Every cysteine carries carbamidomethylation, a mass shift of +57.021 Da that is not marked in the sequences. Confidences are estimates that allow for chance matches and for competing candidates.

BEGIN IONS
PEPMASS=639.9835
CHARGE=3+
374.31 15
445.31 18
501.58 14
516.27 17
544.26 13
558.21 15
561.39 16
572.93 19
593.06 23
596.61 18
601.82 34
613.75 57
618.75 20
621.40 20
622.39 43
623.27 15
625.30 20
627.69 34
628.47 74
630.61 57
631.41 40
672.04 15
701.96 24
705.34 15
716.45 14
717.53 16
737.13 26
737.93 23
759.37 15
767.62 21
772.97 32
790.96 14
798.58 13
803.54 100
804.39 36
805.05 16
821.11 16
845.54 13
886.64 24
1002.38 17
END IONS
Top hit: IDGSQDTVDALSAEAANLK [99%]
PTMs: none; Formula: C79H132N22O33; Monoisotopic mass: 1916.9327 Da; Backbone bonds with an ion: 9 of 18; Neutral mass: 1916.929 Da
Ion assignments: {"y3": 374.31, "y4": 445.31, "y5": 516.27, "b11 2+": 558.21, "b12 2+ or y12 2+": 601.82, "b13-H2O 2+": 628.47, "b14 2+": 701.96, "y7": 716.45, "b7": 717.53, "b16 2+": 772.97, "y8": 803.54, "y8 isotope": 804.39, "b17-H2O 2+": 821.11, "y17 2+": 845.54, "b18 2+": 886.64, "b10": 1002.38}

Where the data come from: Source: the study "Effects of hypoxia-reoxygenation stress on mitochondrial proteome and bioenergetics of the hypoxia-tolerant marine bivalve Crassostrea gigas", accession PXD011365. Species: Magallana gigas. Recorded for this sample: material: gill mitochondria; extract: phosphoprotein-enriched mitochondrial proteins. Proteolysis: trypsin. Fragments were measured at unit resolution, so match them within 0.5 m/z.